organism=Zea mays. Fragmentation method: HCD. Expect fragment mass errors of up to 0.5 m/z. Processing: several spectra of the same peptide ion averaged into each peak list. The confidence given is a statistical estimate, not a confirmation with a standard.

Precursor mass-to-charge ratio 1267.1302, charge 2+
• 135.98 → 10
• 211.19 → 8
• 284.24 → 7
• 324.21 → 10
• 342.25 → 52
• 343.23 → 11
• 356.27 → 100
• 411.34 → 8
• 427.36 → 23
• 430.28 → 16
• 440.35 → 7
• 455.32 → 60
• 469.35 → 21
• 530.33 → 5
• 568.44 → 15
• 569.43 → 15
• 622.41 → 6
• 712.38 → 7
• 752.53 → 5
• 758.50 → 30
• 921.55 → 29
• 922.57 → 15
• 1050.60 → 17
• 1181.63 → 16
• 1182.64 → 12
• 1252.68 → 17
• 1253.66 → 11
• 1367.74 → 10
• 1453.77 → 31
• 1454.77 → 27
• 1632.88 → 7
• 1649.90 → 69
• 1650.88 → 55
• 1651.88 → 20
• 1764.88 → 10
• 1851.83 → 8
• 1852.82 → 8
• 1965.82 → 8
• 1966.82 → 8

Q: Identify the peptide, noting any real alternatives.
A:
* ILEVLNSDPVSNAMEYYTTFVK (99%)

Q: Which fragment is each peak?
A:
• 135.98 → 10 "Y immonium"
• 211.19 → 8 "none"
• 284.24 → 7 "none"
• 324.21 → 10 "none"
• 342.25 → 52 "none"
• 343.23 → 11 "none"
• 356.27 → 100 "b3"
• 411.34 → 8 "none"
• 427.36 → 23 "a4"
• 430.28 → 16 "none"
• 440.35 → 7 "none"
• 455.32 → 60 "b4"
• 469.35 → 21 "none"
• 530.33 → 5 "none"
• 568.44 → 15 "b5"
• 569.43 → 15 "none"
• 622.41 → 6 "none"
• 712.38 → 7 "none"
• 752.53 → 5 "b7-NH3"
• 758.50 → 30 "y6"
• 921.55 → 29 "y7"
• 922.57 → 15 "y7 isotope"
• 1050.60 → 17 "y8"
• 1181.63 → 16 "y9"
• 1182.64 → 12 "y9 isotope"
• 1252.68 → 17 "y10"
• 1253.66 → 11 "y10 isotope"
• 1367.74 → 10 "none"
• 1453.77 → 31 "y12"
• 1454.77 → 27 "y12 isotope"
• 1632.88 → 7 "y14-NH3"
• 1649.90 → 69 "y14"
• 1650.88 → 55 "y14 isotope"
• 1651.88 → 20 "none"
• 1764.88 → 10 "y15"
• 1851.83 → 8 "y16"
• 1852.82 → 8 "y16 isotope"
• 1965.82 → 8 "y17"
• 1966.82 → 8 "y17 isotope"

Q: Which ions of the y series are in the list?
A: y6, y7, y8, y9, y10, y12, y14, y15, y16 and y17.